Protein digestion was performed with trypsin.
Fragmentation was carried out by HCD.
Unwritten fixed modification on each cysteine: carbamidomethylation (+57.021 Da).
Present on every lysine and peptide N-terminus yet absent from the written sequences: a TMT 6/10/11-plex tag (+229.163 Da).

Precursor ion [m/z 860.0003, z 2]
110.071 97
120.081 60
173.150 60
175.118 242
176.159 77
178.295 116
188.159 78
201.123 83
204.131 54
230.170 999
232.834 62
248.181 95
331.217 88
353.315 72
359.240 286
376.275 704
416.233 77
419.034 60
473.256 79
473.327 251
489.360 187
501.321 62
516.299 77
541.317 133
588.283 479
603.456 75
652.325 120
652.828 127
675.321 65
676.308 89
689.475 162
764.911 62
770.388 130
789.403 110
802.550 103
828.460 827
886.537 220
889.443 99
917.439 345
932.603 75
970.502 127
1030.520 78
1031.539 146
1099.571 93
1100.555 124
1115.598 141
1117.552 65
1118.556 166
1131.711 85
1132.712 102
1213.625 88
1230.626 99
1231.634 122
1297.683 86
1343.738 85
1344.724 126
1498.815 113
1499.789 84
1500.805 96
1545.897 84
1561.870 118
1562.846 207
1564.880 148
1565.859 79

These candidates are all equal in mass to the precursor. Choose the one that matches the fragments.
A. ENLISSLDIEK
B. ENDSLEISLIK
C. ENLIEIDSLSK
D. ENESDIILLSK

The answer is B, ENDSLEISLIK. Matched b and y fragment ions: 3 for A, 13 for B, 4 for C and 7 for D.

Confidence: very strong, 99%
Matched peaks:
y1 +K	376.275
y2 +I	489.360
y4 +SL	689.475
y5 +I	802.550
y8 +SLE	1131.711
b2 +EN	473.256
b3 +D	588.283
b4 +S	675.321
b6 +LE	917.439
b7 +I	1030.520
b8 +S	1117.552
b9 +L	1230.626
b10 +I	1343.738
b5-H2O	770.388
b9-NH3	1213.625
a1	331.217
a6	889.443
tag ion	230.170
y8 M+1	1132.712
b9 M+1	1231.634